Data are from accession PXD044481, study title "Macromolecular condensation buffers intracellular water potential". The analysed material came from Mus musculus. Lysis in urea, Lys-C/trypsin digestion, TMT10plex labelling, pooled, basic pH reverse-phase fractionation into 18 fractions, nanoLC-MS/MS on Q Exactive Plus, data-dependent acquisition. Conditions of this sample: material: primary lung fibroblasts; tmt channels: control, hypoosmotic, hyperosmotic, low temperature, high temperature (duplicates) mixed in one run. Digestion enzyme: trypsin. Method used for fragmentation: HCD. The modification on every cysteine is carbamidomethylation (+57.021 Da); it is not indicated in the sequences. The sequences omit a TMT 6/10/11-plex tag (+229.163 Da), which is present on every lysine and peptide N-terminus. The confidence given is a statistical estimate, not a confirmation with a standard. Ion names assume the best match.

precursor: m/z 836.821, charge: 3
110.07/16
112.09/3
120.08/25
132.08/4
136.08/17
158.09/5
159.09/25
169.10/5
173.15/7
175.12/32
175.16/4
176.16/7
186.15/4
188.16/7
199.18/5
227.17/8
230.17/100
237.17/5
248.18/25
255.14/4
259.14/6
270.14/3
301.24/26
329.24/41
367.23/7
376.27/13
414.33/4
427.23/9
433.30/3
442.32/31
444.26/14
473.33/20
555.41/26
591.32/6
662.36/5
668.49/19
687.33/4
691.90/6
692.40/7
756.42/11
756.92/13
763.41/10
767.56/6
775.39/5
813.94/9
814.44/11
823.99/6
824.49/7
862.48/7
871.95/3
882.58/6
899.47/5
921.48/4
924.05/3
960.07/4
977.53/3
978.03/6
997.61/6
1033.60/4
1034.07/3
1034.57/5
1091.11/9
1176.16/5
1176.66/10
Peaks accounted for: 230.17 = intact tag, 329.24 = b1+, 175.12 = y1+, 442.32 = b2+, 555.41 = b3+, 301.24 = a1+, 120.08 = immonium F, 668.49 = b4+, 136.08 = immonium Y, 444.26 = y4+, 756.92 = y11++ iso1, 756.42 = y11++, 814.44 = y12++ iso1, 763.41 = y7+, 427.23 = y4-NH3+, 813.94 = y12++, 227.17 = LL internal, 692.40 = y10++ iso1, 862.48 = y8+, 824.49 = b10++ iso1, 882.58 = b6+, 997.61 = b7+, 259.14 = y2-NH3+, 978.03 = y15++ iso1, 691.90 = y10++, 591.32 = y5+, 823.99 = b10++, 767.56 = b5+, 1034.57 = y16++ iso1, 158.09 = y1-NH3+, 169.10 = PA internal, 199.18 = LL-CO internal, 662.36 = y6+, 414.33 = a2+, 112.09 = immonium R-NH3, 924.05 = b12++, 1034.07 = y16++, 270.14 = PAT internal, 977.53 = y15++
Interpretation: VLLLVDDEYKVTAFPATR
Assignment confidence: 99%
Calculated monoisotopic mass: 2507.4405 Da; Explained intensity: 71%; Protein match: ER membrane protein complex subunit 1 (Emc1, Q8C7X2); Species: Mus musculus; Observed mass: 2507.441 Da